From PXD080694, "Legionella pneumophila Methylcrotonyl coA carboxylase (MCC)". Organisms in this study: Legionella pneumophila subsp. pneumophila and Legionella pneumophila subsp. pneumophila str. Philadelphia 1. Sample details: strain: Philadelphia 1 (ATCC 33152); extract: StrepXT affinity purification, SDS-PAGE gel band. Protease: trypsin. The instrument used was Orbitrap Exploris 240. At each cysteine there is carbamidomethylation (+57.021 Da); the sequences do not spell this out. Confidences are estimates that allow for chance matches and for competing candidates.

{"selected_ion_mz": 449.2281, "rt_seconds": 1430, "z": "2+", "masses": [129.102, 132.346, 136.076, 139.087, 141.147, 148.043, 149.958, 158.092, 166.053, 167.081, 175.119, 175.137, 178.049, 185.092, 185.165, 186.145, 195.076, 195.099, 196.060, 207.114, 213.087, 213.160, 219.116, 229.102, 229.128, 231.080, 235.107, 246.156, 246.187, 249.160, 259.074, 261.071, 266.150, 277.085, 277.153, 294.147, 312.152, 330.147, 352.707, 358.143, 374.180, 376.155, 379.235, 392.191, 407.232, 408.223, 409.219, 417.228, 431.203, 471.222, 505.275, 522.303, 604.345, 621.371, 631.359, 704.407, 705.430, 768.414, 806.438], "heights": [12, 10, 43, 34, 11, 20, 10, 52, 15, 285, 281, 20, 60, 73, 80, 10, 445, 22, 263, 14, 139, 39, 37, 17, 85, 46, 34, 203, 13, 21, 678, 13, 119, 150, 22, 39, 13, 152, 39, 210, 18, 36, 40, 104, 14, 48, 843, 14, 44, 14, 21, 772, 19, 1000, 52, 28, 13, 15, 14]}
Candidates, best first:
1. EM[+15.9949]VIYAR, probability 99%
PTMs: oxidation on M2; Elemental formula: C39H64N10O12S; Error: -1.0 ppm; Explained intensity: 71%; Bond coverage: 5 of 6; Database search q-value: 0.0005; Order not fixed by the main ion series: E1-M2
Assigned peaks: imm(Y) at 136.076, y1-NH3 at 158.092, y1 at 175.119, internal VI-CO at 185.165, internal YA-CO at 207.114, b2-CH4SO at 213.087, internal VI at 213.160, y2-NH3 at 229.128, internal YA at 235.107, y2 at 246.156, internal IY-CO at 249.160, b2-H2O at 259.074, b2 at 277.085, internal IY at 277.153, b3-H2O at 358.143, b3 at 376.155, y3-NH3 at 392.191, y3 at 409.219, precursor-CH4SO(2+) at 417.228, b4-H2O at 471.222, y4-NH3 at 505.275, y4 at 522.303, y5-NH3 at 604.345, y5 at 621.371, y6-CH4SO at 704.407